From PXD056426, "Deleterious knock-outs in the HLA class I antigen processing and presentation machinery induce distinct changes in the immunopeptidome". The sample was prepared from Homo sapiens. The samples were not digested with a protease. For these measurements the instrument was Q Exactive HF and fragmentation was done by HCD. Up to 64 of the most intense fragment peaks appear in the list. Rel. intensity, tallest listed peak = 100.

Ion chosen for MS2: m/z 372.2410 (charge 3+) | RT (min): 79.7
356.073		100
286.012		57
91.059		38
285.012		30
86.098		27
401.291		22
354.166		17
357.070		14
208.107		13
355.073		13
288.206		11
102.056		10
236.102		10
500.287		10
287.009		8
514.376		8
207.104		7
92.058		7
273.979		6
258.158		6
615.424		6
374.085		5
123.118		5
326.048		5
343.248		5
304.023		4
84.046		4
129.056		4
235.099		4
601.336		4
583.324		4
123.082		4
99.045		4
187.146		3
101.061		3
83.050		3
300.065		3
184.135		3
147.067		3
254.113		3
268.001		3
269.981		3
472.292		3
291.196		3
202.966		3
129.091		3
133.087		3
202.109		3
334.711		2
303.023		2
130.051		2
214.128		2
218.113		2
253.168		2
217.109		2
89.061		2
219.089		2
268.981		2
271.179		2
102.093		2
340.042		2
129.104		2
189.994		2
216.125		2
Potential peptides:
  RTLETLIRL | 99%
Mods: none
Molecular formula: C49H91N15O14
Calculated mass: 1113.6870 Da
Error: +12.7 ppm
Explained intensity: 22%
Protein: DNA replication licensing factor MCM3 (MCM3, P25205)
Position in protein: 616-624
Organism: Homo sapiens
What each peak is:
86.10 → imm L/I
401.29 → y3
288.21 → y2
102.06 → imm E
500.29 → b4
514.38 → y4
258.16 → b2
615.42 → y5
343.25 → a3
84.05 → imm E-18
601.34 → b5
583.32 → b5-18
472.29 → a4
271.18 → y2-17